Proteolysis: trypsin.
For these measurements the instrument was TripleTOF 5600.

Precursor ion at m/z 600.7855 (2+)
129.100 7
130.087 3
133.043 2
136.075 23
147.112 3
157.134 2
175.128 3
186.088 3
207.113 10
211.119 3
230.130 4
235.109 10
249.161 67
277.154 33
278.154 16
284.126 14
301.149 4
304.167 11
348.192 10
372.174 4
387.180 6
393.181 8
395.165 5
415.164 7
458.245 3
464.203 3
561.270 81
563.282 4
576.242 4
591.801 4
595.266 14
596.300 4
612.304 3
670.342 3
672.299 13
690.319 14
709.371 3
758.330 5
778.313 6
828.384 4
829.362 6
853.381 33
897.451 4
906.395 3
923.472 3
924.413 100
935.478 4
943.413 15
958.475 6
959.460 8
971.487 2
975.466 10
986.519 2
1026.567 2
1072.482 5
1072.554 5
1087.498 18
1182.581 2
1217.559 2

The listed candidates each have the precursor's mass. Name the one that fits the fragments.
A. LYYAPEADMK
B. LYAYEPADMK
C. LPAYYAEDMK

The peptide is LYAYEPADMK (B).

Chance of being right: 0.99
Identified fragments: 130.087 = y1-NH3, 136.075 = immonium Y, 147.112 = y1, 207.113 = int(YA-CO), 235.109 = int(YA), 249.161 = a2, 277.154 = b2, 278.154 = y2, 284.126 = int(PAD), 348.192 = b3, 393.181 = y3, 415.164 = int(PADM), 561.270 = y5, 672.299 = y6-H2O, 690.319 = y6, 853.381 = y7, 906.395 = y8-H2O, 924.413 = y8